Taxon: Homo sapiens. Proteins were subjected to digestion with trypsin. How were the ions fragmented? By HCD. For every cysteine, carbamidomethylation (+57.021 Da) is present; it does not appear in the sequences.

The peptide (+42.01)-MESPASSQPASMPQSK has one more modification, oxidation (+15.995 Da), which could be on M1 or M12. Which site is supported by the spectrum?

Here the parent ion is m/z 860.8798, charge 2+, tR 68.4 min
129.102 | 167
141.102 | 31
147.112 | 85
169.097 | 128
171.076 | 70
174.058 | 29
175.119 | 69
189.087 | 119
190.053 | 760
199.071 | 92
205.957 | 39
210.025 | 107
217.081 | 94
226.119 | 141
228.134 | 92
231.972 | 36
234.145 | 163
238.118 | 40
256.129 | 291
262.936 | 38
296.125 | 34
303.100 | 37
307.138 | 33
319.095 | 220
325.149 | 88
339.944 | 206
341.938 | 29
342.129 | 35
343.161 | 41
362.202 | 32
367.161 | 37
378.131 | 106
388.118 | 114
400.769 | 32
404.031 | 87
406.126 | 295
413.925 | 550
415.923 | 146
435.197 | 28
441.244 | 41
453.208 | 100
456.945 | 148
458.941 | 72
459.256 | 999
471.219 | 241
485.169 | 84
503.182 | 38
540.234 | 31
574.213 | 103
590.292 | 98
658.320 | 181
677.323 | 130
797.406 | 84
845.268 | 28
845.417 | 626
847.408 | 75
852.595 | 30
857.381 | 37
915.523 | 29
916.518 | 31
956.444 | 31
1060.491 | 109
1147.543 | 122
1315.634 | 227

On the basis of b1 at 190.053, b3 at 406.126 and y8 at 845.417, the site that fits is M1, not M12. The site is M1, and the peptide is written (+42.01)-M(+15.99)ESPASSQPASMPQSK.

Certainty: 0.99
Annotation: 129.102: y1-H2O | 141.102: PA-CO internal | 147.112: y1 | 169.097: PA internal | 189.087: ES-CO internal | 190.053: b1 | 199.071: ES-H2O internal | 217.081: ES internal | 226.119: QP internal | 234.145: y2 | 238.118: SPA-H2O internal | 256.129: SPA internal | 319.095: b2 | 342.129: b3-CH4SO | 343.161: SPAS internal | 362.202: y3 | 378.131: a3 | 388.118: b3-H2O | 406.126: b3 | 441.244: y4-H2O | 459.256: y4 | 471.219: PASSQ internal | 485.169: b4-H2O | 503.182: b4 | 574.213: b5 | 590.292: y5 | 658.320: y13++ | 677.323: y6 | 845.417: y8 | 956.444: y9-NH3 | 1060.491: y10 | 1147.543: y11 | 1315.634: y13